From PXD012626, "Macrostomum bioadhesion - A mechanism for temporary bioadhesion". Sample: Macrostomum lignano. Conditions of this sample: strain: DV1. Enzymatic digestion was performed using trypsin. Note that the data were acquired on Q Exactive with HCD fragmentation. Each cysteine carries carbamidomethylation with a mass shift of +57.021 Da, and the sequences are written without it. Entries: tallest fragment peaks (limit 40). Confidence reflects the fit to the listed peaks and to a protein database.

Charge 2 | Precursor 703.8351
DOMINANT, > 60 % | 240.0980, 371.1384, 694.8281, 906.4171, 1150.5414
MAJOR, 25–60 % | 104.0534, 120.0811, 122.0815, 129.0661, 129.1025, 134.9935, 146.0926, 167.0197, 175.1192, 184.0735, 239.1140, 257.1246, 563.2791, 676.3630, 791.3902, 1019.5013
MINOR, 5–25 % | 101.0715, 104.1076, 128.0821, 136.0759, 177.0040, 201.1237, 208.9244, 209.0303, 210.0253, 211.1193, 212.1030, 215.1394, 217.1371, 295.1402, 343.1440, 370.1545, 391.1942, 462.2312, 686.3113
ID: QQMLDDLTASER
ID confidence: 0.99
Error: +3.5 ppm; Matched intensity: 64%; Cleavages seen: 9 of 11; Order not shown by the fragments: S10-E11
Matched peaks: 175.1192 (y1), 391.1942 (y3), 462.2312 (y4), 563.2791 (y5), 676.3630 (y6), 791.3902 (y7), 906.4171 (y8), 1019.5013 (y9), 1150.5414 (y10), 257.1246 (b2), 239.1140 (b2-H2O), 240.0980 (b2-NH3), 370.1545 (b3-H2O), 371.1384 (b3-NH3), 101.0715 (a1), 694.8281 (precursor-H2O++), 215.1394 (internal LT), 104.0534 (immonium M)